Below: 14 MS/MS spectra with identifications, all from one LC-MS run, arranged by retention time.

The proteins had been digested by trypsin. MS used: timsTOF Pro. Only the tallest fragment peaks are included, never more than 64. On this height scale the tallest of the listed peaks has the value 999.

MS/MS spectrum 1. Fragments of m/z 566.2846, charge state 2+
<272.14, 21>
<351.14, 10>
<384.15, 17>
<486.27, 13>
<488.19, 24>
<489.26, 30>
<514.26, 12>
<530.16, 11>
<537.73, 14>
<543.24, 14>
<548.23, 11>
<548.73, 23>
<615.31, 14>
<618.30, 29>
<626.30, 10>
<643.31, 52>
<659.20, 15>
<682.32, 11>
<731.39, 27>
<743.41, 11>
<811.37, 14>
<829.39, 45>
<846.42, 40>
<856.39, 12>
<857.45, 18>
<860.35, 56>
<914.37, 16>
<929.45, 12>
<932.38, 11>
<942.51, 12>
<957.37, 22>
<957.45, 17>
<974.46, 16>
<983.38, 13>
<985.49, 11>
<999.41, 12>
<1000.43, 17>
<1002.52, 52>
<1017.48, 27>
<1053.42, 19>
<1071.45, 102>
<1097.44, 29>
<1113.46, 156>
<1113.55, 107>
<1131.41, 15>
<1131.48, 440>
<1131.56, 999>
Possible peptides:
* ERDLEWQR: 90%
Calculated monoisotopic mass: 1130.5469 Da
Error: +6.9 ppm
Neutral mass: 1130.555 Da
Fragment annotation: 384.15 [b3-NH3] | 486.27 [a4] | 489.26 [y3] | 514.26 [b4] | 615.31 [a5] | 618.30 [y4] | 643.31 [b5] | 731.39 [y5] | 811.37 [b6-H2O] | 829.39 [b6] | 846.42 [y6] | 929.45 [a7] | 957.45 [b7] | 985.49 [y7-NH3] | 1002.52 [y7] | 1131.56 [precursor]

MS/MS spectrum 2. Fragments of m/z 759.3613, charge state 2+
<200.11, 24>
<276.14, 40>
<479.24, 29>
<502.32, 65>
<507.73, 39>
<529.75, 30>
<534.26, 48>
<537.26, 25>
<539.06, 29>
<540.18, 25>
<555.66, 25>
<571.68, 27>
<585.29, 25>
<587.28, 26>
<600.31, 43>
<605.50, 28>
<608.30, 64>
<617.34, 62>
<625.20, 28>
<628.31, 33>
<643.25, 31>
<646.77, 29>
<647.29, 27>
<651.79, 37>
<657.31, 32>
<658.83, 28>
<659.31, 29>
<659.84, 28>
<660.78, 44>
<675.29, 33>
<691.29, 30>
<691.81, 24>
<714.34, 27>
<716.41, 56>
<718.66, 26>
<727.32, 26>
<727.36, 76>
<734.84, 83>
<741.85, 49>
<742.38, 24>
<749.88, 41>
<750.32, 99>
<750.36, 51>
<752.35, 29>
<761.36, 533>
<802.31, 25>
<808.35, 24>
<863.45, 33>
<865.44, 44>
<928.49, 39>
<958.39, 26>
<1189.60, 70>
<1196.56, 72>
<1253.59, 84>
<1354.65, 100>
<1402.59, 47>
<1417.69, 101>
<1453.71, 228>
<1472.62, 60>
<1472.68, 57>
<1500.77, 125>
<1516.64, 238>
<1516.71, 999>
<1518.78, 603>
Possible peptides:
* YTGGFEM[Oxidation]VDQAKR: 90%
Calculated monoisotopic mass: 1516.6980 Da
Error: +6.6 ppm
Neutral mass: 1516.708 Da
Fragment annotation: 502.32 [y4] | 600.31 [y5-NH3] | 617.34 [y5] | 716.41 [y6] | 727.36 [precursor-CH4SO 2+] | 750.36 [precursor-H2O 2+] | 802.31 [b7] | 863.45 [y7] | 928.49 [y8-CH4SO] | 1189.60 [y11-CH4SO] | 1196.56 [y10] | 1253.59 [y11] | 1354.65 [y12]

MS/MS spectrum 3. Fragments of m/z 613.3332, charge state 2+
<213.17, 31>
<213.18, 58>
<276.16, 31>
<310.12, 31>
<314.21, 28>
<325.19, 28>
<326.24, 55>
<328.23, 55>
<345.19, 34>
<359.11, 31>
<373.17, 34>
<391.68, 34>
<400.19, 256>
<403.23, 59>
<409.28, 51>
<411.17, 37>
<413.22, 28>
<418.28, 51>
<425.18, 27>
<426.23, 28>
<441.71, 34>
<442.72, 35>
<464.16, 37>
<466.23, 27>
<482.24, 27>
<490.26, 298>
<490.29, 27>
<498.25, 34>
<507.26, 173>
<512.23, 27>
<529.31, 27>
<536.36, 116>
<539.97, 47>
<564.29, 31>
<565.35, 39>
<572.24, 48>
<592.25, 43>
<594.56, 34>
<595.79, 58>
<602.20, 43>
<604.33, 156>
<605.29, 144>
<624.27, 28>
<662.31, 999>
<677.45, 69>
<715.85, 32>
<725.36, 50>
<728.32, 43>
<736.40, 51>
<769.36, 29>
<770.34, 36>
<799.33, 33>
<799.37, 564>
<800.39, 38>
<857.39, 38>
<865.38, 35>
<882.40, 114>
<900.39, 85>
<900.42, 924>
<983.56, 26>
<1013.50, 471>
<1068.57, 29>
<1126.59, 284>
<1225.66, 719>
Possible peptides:
* VLLTHGDSIDR: 99%
Calculated monoisotopic mass: 1224.6463 Da
Error: +4.6 ppm
Neutral mass: 1224.652 Da
Fragment annotation: 310.12 [int. HGD] | 326.24 [b3] | 373.17 [int. GDSI] | 391.68 [y7-NH3 2+] | 400.19 [y7 2+] | 403.23 [y3] | 409.28 [b4-H2O] | 441.71 [y8-H2O 2+] | 490.26 [y4] | 498.25 [y9-H2O 2+] | 507.26 [y9 2+] | 604.33 [precursor-H2O 2+] | 605.29 [y5] | 662.31 [y6] | 736.40 [b7] | 799.37 [y7] | 882.40 [y8-H2O] | 900.42 [y8] | 1013.50 [y9] | 1126.59 [y10] | 1225.66 [precursor]

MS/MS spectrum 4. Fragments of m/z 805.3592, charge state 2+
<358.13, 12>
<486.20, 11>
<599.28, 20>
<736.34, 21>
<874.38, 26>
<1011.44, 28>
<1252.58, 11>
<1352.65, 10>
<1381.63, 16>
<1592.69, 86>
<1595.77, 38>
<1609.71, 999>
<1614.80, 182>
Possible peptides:
* NNEQLHGC[Carbamidomethyl]FYAEK: 90%
Calculated monoisotopic mass: 1608.6991 Da
Error: +3.0 ppm
Taxon: Plasmodium berghei
Neutral mass: 1608.704 Da
Fragment annotation: 358.13 [b3] | 486.20 [b4] | 599.28 [b5] | 736.34 [b6] | 874.38 [y7] | 1011.44 [y8] | 1252.58 [y10] | 1381.63 [y11] | 1609.71 [precursor]

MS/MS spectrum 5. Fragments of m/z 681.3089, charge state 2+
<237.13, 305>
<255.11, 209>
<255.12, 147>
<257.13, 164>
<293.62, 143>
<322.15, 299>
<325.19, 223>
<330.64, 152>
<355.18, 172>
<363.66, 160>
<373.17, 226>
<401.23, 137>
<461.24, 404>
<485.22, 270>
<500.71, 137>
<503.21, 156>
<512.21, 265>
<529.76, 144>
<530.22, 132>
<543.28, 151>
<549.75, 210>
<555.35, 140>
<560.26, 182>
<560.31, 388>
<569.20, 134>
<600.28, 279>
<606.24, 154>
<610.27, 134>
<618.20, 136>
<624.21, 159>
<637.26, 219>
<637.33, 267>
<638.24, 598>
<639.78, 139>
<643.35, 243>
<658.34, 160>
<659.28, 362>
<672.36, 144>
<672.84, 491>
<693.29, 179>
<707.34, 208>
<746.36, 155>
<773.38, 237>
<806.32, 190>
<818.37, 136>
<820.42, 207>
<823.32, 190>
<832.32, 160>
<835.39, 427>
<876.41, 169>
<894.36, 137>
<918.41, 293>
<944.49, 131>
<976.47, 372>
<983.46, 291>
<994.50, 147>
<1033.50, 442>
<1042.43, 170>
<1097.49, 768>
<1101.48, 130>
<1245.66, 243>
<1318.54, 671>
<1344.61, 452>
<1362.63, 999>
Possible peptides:
* YTGGFEM[Oxidation]VDQAK: 90%
Calculated monoisotopic mass: 1360.5969 Da
Error: +4.6 ppm
Neutral mass: 1360.603 Da
Fragment annotation: 237.13 [a2] | 461.24 [y4] | 543.28 [y5-NH3] | 560.31 [y5] | 637.26 [b6-H2O] | 707.34 [y6] | 818.37 [y7-H2O] | 976.47 [y9-CH4SO] | 983.46 [y8] | 1033.50 [y10-CH4SO] | 1097.49 [y10]

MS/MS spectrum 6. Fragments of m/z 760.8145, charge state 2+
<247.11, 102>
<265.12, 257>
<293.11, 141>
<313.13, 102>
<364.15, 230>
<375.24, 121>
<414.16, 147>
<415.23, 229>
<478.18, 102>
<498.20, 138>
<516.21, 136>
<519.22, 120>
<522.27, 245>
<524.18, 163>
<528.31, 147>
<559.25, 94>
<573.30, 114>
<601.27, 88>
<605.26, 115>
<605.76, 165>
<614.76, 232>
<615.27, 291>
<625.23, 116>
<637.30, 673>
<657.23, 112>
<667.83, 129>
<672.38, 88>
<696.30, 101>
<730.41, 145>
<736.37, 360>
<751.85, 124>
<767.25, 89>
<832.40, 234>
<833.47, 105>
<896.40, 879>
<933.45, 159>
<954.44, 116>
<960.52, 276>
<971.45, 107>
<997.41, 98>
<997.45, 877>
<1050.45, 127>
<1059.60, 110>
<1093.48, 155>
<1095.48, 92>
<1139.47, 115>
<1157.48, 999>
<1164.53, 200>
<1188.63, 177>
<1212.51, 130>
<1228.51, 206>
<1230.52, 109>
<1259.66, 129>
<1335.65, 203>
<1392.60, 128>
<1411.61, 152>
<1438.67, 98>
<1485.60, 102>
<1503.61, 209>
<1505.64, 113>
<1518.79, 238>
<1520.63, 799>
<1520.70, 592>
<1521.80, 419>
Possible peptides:
* EYAC[Carbamidomethyl]TC[Carbamidomethyl]VDM[Oxidation]ISR: 99%
Calculated monoisotopic mass: 1519.6105 Da
Error: +2.6 ppm
Neutral mass: 1519.614 Da
Fragment annotation: 265.12 [a2] | 293.11 [b2] | 364.15 [b3] | 375.24 [y3] | 522.27 [y4] | 524.18 [b4] | 605.76 [y10-H2O 2+] | 614.76 [y10 2+] | 615.27 [y10 2+ M+1] | 625.23 [b5] | 637.30 [y5] | 696.30 [y11 2+] | 736.37 [y6] | 767.25 [b6-H2O] | 832.40 [y7-CH4SO] | 896.40 [y7] | 933.45 [y8-CH4SO] | 997.45 [y8] | 1093.48 [y9-CH4SO] | 1139.47 [y9-H2O] | 1157.48 [y9] | 1164.53 [y10-CH4SO] | 1228.51 [y10] | 1520.63 [precursor]

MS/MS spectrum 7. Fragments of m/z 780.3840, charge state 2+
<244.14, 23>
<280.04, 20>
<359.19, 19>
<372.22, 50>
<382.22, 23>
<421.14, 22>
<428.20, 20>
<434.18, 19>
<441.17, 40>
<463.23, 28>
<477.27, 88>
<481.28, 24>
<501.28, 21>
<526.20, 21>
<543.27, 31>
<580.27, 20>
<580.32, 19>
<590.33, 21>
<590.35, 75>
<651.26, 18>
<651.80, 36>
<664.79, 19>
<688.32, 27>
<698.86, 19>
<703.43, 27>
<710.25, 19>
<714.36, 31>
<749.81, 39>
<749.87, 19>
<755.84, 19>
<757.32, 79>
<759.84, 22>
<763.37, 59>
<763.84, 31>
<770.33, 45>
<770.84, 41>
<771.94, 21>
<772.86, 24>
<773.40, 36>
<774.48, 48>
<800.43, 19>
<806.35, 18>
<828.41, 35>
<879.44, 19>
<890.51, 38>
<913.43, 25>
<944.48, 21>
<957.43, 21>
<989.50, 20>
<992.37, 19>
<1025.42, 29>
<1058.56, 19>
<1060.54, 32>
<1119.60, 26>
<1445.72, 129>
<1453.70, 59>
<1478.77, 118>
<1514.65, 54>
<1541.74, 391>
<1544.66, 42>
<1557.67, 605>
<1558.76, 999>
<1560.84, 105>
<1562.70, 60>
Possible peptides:
* NPNDTEDALLTQTK: 90%
Calculated monoisotopic mass: 1558.7475 Da
Error: +3.8 ppm
Taxon: Plasmodium berghei
Neutral mass: 1558.753 Da
Fragment annotation: 359.19 [y3-NH3] | 477.27 [y4] | 590.35 [y5] | 703.43 [y6] | 714.36 [y13-H2O 2+] | 774.48 [y7] | 1119.60 [y10] | 1445.72 [y13]

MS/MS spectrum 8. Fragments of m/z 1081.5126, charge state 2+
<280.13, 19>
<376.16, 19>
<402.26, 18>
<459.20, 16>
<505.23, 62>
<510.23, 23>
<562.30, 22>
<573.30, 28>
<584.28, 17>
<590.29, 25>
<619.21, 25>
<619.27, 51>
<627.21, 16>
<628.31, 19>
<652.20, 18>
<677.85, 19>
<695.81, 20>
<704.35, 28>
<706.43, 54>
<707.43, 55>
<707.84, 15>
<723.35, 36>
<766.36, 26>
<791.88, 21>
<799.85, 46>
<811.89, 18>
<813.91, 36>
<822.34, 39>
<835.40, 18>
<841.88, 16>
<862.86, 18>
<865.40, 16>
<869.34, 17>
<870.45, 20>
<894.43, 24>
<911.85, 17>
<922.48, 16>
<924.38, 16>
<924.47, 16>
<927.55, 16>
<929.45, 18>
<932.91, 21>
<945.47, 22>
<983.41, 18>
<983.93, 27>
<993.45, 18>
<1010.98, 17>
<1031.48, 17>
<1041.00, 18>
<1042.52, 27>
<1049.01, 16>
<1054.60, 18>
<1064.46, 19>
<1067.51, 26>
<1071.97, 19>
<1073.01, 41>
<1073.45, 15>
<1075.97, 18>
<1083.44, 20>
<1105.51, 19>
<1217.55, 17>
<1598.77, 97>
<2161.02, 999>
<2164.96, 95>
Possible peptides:
* FNNTLNQINNQEINDNEK: 90%
Calculated monoisotopic mass: 2161.0036 Da
Error: +3.3 ppm
Taxon: Plasmodium berghei
Neutral mass: 2161.011 Da
Fragment annotation: 376.16 [b3] | 459.20 [b4-H2O] | 505.23 [y4] | 590.29 [b5] | 619.27 [y5] | 704.35 [b6] | 945.47 [b8] | 1073.01 [precursor-NH3 2+] | 1217.55 [y10]

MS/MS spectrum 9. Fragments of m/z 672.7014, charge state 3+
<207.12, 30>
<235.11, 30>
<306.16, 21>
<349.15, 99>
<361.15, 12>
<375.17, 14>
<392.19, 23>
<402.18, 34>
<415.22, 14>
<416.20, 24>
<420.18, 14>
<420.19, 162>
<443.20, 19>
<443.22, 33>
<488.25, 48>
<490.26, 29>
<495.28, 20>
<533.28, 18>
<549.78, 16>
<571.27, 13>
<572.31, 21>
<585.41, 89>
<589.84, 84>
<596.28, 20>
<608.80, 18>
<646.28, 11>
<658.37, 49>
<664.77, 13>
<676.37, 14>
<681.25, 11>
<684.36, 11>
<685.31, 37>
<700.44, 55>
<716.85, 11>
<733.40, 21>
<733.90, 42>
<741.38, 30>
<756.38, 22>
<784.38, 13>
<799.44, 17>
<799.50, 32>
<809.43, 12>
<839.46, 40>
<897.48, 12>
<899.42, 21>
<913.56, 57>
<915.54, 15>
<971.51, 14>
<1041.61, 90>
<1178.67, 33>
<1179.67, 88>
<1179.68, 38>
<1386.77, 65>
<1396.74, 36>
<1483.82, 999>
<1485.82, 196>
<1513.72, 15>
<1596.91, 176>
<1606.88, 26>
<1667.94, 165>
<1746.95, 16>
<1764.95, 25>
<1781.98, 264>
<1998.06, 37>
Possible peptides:
* SFNAIPAHHQNVDVVIVR: 99%
Calculated monoisotopic mass: 2015.0701 Da
Error: +6.1 ppm
Neutral mass: 2015.082 Da
Fragment annotation: 235.11 [b2] | 349.15 [b3] | 402.18 [b4-H2O] | 420.19 [b4] | 443.22 [int. PAHH] | 571.27 [int. PAHHQ] | 585.41 [y5] | 589.84 [y10 2+] | 658.37 [y11 2+] | 700.44 [y6] | 733.40 [y13-H2O 2+] | 733.90 [y13-NH3 2+] | 799.50 [y7] | 913.56 [y8] | 1041.61 [y9] | 1178.67 [y10] | 1179.68 [y10 M+1] | 1386.77 [y12] | 1483.82 [y13] | 1513.72 [b14-NH3] | 1596.91 [y14] | 1667.94 [y15] | 1764.95 [y16-NH3] | 1781.98 [y16]

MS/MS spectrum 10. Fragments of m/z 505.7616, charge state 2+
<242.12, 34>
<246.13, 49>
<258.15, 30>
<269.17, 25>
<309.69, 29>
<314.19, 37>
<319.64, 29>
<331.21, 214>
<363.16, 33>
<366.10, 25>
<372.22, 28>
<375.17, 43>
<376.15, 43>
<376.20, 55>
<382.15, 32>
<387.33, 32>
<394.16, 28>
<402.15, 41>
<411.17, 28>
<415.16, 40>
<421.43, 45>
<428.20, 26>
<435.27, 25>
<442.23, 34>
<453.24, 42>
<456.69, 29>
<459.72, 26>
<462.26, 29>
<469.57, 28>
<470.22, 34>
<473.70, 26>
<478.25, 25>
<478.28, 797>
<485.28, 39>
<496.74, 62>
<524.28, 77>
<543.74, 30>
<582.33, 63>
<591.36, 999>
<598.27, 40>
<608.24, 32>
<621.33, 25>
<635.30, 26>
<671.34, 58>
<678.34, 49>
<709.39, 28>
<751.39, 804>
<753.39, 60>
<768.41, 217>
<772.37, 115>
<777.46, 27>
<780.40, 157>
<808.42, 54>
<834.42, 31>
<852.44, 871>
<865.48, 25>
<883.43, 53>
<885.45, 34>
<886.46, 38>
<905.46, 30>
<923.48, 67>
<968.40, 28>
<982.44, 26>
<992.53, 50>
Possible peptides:
* SATC[Carbamidomethyl]LFGVR: 99%
Calculated monoisotopic mass: 1009.5015 Da
Error: +7.1 ppm
Neutral mass: 1009.509 Da
Fragment annotation: 314.19 [y3-NH3] | 331.21 [y3] | 376.20 [y6 2+] | 402.15 [b4-H2O] | 453.24 [y8-H2O 2+] | 478.28 [y4] | 591.36 [y5] | 751.39 [y6] | 834.42 [y7-H2O] | 852.44 [y7] | 905.46 [y8-H2O] | 923.48 [y8]

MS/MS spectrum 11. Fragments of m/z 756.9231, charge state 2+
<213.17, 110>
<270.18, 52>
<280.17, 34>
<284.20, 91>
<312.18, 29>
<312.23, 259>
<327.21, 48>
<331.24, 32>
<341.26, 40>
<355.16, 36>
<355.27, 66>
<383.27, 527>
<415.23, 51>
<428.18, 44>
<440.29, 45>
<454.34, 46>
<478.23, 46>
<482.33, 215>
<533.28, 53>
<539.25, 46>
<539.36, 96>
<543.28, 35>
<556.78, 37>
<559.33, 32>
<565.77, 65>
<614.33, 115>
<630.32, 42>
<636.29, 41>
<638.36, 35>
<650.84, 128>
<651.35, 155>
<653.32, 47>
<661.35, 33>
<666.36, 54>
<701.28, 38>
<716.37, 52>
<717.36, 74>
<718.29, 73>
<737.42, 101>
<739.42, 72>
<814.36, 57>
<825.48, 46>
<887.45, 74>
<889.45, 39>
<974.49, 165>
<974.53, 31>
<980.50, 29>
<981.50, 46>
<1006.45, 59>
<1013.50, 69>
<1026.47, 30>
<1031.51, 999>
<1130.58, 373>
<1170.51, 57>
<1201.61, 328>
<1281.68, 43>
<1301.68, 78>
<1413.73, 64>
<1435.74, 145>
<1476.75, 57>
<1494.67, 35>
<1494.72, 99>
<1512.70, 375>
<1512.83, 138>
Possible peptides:
* VIVAVGSEPNTDLAK: 99%
Calculated monoisotopic mass: 1511.8195 Da
Error: +8.0 ppm
Neutral mass: 1511.832 Da
Fragment annotation: 270.18 [int. VAV] | 284.20 [int. IVA] | 312.23 [b3] | 331.24 [y3] | 355.27 [a4] | 383.27 [b4] | 428.18 [int. SEPN] | 454.34 [a5] | 482.33 [b5] | 539.36 [b6] | 556.78 [y11-H2O 2+] | 650.84 [y13 2+] | 651.35 [y13 2+ M+1] | 661.35 [y6] | 737.42 [b8-H2O] | 887.45 [y8] | 974.49 [y9] | 1013.50 [y10-H2O] | 1031.51 [y10] | 1130.58 [y11] | 1201.61 [y12] | 1512.83 [precursor]

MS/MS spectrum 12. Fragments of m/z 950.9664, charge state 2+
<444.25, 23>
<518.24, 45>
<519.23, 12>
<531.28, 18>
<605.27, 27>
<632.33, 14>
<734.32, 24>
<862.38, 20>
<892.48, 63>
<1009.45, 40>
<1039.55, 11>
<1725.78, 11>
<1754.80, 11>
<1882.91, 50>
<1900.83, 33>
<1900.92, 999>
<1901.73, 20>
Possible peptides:
* SKEVSTFIFQESPNC[Carbamidomethyl]K: 99%
Calculated monoisotopic mass: 1899.9037 Da
Error: +7.7 ppm
Taxon: Plasmodium berghei
Neutral mass: 1899.918 Da
Fragment annotation: 444.25 [b4] | 518.24 [y4] | 531.28 [b5] | 605.27 [y5] | 632.33 [b6] | 734.32 [y6] | 862.38 [y7] | 892.48 [b8] | 1009.45 [y8] | 1039.55 [b9] | 1754.80 [b15] | 1900.92 [precursor]

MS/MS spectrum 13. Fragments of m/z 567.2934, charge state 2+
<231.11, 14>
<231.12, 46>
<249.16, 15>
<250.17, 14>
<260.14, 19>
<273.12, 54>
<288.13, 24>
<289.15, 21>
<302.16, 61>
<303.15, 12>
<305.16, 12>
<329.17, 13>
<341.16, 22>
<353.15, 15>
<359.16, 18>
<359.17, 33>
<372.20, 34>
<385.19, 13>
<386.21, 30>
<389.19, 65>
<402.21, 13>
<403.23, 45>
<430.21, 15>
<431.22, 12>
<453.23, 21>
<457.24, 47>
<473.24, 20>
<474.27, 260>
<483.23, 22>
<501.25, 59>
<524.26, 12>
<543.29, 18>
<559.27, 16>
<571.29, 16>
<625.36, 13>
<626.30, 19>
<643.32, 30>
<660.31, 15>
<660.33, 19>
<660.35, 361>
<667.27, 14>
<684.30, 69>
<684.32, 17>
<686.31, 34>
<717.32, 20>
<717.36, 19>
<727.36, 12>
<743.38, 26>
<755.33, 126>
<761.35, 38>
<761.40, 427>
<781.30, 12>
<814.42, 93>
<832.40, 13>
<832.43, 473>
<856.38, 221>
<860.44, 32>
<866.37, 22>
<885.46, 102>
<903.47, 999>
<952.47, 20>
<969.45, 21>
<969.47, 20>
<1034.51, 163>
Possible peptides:
* VMAATWALDR: 99%
Calculated monoisotopic mass: 1132.5699 Da
Error: +2.1 ppm
Neutral mass: 1132.572 Da
Fragment annotation: 273.12 [y2-NH3] | 302.16 [b3] | 341.16 [int. ATW-H2O] | 359.17 [int. ATW] | 372.20 [y6-H2O 2+] | 386.21 [y3-NH3] | 403.23 [y3] | 430.21 [int. AATW] | 457.24 [y4-NH3] | 474.27 [y4] | 643.32 [y5-NH3] | 660.31 [b6] | 660.35 [y5] | 743.38 [y6-H2O] | 761.40 [y6] | 814.42 [y7-H2O] | 832.43 [y7] | 885.46 [y8-H2O] | 903.47 [y8] | 1034.51 [y9]
Likely interfering peptide: YLTAC[Carbamidomethyl]AMFR [z=2] - 453.23 [y3] | 524.26 [y4] | 684.30 [y5] | 755.33 [y6] | 856.38 [y7] | 969.47 [y8]

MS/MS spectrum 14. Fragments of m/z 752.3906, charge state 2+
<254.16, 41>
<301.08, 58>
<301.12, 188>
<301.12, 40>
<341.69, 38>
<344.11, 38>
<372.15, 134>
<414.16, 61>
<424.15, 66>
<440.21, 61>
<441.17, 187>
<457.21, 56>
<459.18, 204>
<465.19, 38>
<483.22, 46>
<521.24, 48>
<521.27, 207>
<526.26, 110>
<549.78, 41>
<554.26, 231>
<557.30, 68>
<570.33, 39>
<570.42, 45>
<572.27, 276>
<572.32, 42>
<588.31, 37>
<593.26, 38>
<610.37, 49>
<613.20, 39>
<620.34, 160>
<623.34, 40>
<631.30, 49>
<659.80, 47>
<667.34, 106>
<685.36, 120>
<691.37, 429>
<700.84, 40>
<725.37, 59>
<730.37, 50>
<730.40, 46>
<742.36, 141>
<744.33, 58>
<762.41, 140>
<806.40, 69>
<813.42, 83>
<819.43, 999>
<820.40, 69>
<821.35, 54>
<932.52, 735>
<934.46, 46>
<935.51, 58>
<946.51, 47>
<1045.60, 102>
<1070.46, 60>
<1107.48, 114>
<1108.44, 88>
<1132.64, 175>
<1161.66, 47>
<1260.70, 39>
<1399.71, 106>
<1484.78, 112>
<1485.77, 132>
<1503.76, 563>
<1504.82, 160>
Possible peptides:
* DQGASIIGAAVSTASR: 99%
Calculated monoisotopic mass: 1502.7689 Da
Error: -1.5 ppm
Neutral mass: 1502.767 Da
Fragment annotation: 301.12 [b3] | 372.15 [b4] | 441.17 [b5-H2O] | 459.18 [b5] | 521.27 [y5] | 554.26 [b6-H2O] | 572.27 [b6] | 620.34 [y6] | 667.34 [b7-H2O] | 685.36 [b7] | 691.37 [y7] | 762.41 [y8] | 813.42 [b9] | 819.43 [y9] | 932.52 [y10] | 1045.60 [y11] | 1132.64 [y12] | 1260.70 [y14]